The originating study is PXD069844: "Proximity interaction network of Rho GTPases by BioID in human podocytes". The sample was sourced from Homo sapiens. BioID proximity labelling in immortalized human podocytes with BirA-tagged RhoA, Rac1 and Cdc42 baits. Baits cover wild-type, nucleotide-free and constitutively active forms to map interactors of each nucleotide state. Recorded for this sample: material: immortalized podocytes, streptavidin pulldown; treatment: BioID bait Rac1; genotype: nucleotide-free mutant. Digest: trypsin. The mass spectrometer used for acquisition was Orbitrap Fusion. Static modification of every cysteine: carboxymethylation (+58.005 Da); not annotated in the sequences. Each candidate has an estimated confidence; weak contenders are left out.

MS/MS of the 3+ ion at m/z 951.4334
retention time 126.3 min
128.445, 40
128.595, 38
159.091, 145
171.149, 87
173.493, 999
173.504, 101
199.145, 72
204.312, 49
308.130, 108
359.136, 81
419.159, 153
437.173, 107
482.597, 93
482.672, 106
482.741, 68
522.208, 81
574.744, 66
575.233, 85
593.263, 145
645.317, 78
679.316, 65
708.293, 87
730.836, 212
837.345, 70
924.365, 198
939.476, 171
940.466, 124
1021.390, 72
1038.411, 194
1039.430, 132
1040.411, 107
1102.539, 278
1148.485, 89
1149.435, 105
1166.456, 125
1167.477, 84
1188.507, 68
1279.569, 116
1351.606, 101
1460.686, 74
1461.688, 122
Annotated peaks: 159.091: imm. W | 171.149: a2 | 199.145: b2 | 308.130: y2 | 359.136: int(WGD) | 419.159: y3-H2O | 437.173: y3 | 575.233: y10-NH3^2+ | 593.263: y5 | 679.316: b6 | 708.293: y6 | 730.836: b12^2+ | 837.345: y7 | 924.365: y8 | 939.476: b8 | 1021.390: y9-NH3 | 1038.411: y9 | 1102.539: b9 | 1149.435: y10-NH3 | 1166.456: y10 | 1279.569: y11 | 1460.686: b12 | 1461.688: b12 iso1
ID: VVNNDHFLYWGDIIQNSEDGVECK (confident, 99%)
Mods: only the fixed ones | Chemical formula: C125H182N32O43S | Monoisotopic mass: 2851.2759 Da | Precursor mass error: +0.9 ppm | Explained intensity: 54% | Backbone bonds with an ion: 14 of 23 | Source protein: Rho GTPase-activating protein 5 (ARHGAP5, Q13017) | Organism: Homo sapiens